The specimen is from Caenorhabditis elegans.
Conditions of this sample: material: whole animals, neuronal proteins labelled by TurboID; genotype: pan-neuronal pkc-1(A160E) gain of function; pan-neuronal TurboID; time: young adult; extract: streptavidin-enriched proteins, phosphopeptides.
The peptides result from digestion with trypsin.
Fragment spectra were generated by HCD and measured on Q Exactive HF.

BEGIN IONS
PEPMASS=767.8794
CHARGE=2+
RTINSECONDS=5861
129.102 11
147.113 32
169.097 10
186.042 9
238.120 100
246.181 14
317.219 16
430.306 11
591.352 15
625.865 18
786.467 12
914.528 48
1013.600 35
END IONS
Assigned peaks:
147.113 → y1
246.181 → y2
317.219 → y3
430.306 → y4
786.467 → y7
914.528 → y8
1013.600 → y9
591.352 → y11++
129.102 → y1-H2O
625.865 → y12-H3PO4++
169.097 → internal PA
ID: ADS[+79.9663]PAVQQDLLAVK - near certain
Modified residues: phosphorylation on S3 | Formula: C63H108N17O25P | Calculated mass: 1533.7440 Da | Matched intensity: 67% | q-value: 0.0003 | From protein: GHMP kinase C-terminal domain-containing protein (mvk-1, A0A8S4QB65) | Measured neutral mass: 1533.744 Da | Order taken from the database: A1-S3, P4-A5, Q8-L10